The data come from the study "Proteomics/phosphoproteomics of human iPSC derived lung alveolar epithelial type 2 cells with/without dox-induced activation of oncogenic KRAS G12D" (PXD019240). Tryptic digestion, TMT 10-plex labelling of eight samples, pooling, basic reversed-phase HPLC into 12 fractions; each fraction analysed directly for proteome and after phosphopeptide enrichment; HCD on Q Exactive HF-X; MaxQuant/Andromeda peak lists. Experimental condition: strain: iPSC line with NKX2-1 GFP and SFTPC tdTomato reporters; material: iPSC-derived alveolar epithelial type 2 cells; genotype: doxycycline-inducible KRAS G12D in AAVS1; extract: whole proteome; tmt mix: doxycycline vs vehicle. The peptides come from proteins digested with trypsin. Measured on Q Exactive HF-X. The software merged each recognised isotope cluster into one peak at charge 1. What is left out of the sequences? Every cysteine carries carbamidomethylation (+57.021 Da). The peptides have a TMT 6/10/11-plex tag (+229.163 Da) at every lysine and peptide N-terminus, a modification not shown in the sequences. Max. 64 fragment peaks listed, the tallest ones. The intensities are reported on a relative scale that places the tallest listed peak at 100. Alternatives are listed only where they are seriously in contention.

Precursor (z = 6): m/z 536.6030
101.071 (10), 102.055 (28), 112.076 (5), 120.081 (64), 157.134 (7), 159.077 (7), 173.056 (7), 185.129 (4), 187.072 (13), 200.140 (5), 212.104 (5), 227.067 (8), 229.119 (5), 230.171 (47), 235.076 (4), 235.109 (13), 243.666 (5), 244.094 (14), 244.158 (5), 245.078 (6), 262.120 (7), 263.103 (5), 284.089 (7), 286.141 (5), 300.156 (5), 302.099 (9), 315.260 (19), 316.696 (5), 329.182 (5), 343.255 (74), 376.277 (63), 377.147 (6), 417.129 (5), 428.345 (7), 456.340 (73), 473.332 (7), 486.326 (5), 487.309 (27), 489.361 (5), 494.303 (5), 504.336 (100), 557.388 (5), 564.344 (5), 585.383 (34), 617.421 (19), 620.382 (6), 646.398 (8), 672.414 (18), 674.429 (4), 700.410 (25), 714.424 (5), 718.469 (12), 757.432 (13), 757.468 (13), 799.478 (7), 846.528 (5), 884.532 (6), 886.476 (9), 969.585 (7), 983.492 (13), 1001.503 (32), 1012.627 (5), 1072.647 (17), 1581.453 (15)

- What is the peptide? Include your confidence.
    LLEDGEDFNLGDALDSSNSM(+15.99)QTIQK [firm]

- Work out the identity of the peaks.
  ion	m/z
y2	504.336
b1	343.255
b2	456.340
immonium F	120.081
y1	376.277
intact tag	230.171
b3	585.383
b7	1001.503
immonium E	102.055
y2-NH3	487.309
b4	700.410
y3	617.421
a1	315.260
a4	672.414
int(GDA)	244.094
int(GE)	187.072
int(DF-CO)	235.109
b5	757.432
b7-H2O	983.492
y4	718.469
immonium Q	101.071
int(EDG)	302.099
b6	886.476
int(ED-H2O)	227.067
int(FN)	262.120
int(EDG-H2O)	284.089
int(GE-CO)	159.077
int(DG)	173.056
int(AL-CO)	157.134
a2	428.345
int(DFN)	377.147
int(ED)	245.078
y2-H2O	486.326
int(DGED)	417.129
int(DF)	263.103
y2-NH3 2+	244.158
y5	846.528
a3	557.388
int(LGD)	286.141
int(LD)	229.119
int(DAL)	300.156
int(AL)	185.129
int(SM(+15.99))	235.076

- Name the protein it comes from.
  Keratin, type I cytoskeletal 18 (KRT18, P05783), residues 383 to 407.